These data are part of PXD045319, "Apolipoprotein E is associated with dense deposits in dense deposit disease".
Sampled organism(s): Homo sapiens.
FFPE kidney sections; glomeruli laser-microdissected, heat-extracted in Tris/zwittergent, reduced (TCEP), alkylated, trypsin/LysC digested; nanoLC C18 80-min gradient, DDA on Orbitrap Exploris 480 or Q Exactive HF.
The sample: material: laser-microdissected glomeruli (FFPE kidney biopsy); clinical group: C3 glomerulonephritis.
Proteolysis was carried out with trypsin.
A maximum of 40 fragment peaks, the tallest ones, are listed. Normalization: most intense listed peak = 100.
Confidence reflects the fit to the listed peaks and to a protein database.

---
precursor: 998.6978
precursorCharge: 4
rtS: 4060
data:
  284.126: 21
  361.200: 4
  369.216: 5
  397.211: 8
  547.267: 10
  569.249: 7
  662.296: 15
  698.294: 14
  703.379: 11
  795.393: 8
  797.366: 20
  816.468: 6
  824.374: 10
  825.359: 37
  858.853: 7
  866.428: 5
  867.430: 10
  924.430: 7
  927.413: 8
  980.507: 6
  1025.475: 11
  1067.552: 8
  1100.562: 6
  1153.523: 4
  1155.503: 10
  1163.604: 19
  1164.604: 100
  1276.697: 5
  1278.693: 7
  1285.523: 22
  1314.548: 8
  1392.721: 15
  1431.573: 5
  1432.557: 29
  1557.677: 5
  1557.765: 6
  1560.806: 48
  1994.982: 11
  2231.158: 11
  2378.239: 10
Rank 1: AALGYNILTQEDAQSVYDASYYGGQC[+57.0215]ETVYNGEWR (confidence 60%)
Neutral mass: 3990.762 Da
Annotated peaks: [(361.200, "y2+"), (547.267, "y4+"), (824.374, "y6+"), (1153.523, "y9+"), (703.379, "b7+"), (816.468, "b8+"), (1557.765, "b15-H2O+")]
Likely interfering peptide: SHC[+57.0215]IAEVENDEM[+15.9949]PADLPSLAADFVESK/3 at m/z 997.45, with b5+ 569.249, b6+ 698.294, y7+ 795.393, b7+ 797.366, y8+ 866.428, y11+ 1163.604